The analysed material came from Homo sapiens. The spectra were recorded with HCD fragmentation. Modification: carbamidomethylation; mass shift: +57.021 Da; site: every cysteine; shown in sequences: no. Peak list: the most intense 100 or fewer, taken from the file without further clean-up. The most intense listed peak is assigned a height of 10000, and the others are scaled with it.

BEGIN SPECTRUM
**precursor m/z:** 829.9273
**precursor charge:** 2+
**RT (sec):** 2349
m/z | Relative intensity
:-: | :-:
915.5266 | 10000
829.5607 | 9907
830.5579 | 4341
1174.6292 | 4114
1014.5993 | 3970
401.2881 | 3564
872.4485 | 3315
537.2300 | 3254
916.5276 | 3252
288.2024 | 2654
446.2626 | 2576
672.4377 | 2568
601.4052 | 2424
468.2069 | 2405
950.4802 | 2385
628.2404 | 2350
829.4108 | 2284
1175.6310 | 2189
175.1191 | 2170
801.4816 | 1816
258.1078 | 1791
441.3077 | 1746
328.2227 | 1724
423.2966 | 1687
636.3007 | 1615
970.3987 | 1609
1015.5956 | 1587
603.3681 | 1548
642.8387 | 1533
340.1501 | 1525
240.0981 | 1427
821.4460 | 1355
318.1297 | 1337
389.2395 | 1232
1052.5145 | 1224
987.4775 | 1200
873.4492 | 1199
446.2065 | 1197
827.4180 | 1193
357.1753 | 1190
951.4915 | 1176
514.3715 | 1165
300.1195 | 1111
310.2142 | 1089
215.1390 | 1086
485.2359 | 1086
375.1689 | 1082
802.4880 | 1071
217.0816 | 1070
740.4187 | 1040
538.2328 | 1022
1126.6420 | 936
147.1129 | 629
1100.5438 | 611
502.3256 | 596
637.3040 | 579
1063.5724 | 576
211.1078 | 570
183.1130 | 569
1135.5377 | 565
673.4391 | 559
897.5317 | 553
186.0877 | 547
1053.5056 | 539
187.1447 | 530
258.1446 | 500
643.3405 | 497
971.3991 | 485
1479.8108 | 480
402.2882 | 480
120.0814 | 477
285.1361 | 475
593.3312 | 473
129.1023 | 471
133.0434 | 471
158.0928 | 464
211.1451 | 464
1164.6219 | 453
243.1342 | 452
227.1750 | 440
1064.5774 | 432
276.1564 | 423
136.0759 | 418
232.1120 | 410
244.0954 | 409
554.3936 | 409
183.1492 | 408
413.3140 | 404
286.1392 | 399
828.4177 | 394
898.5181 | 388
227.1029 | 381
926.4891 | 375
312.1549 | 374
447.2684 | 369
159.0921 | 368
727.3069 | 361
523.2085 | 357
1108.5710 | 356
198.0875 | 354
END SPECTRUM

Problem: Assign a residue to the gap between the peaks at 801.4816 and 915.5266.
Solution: The step is 114.0450; asparagine (N) has residue mass 114.0429 and matches it.

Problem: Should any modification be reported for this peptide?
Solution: Modifications to report: none.

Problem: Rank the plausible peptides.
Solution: QVEQCVNEASIIIR
Probability: 0.99

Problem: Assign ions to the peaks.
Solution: 133.0434 [imm C(cam)] | 158.0928 [y1-NH3] | 175.1191 [y1] | 211.1078 [b2-NH3] | 227.1750 [int II] | 240.0981 [int EQ-H2O] | 244.0954 [int NE] | 258.1078 [int EQ] | 288.2024 [y2] | 340.1501 [b3-NH3] | 357.1753 [b3] | 401.2881 [y3] | 402.2882 [y3 iso1] | 468.2069 [b4-NH3] | 485.2359 [b4] | 514.3715 [y4] | 601.4052 [y5] | 628.2404 [b5-NH3] | 642.8387 [y11-H2O^2] | 643.3405 [y11-H2O^2 iso1] | 672.4377 [y6] | 673.4391 [y6 iso1] | 727.3069 [b6-NH3] | 801.4816 [y7] | 802.4880 [y7 iso1] | 915.5266 [y8] | 916.5276 [y8 iso1] | 970.3987 [b8-NH3] | 971.3991 [b8-NH3 iso1] | 1014.5993 [y9] | 1015.5956 [y9 iso1] | 1174.6292 [y10] | 1175.6310 [y10 iso1]

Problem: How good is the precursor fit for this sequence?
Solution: Calculation gives m/z 829.9302, hence an error of -3.4 ppm.

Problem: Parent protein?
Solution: Spermatid perinuclear RNA-binding protein (STRBP, Q96SI9), residues 138 to 151.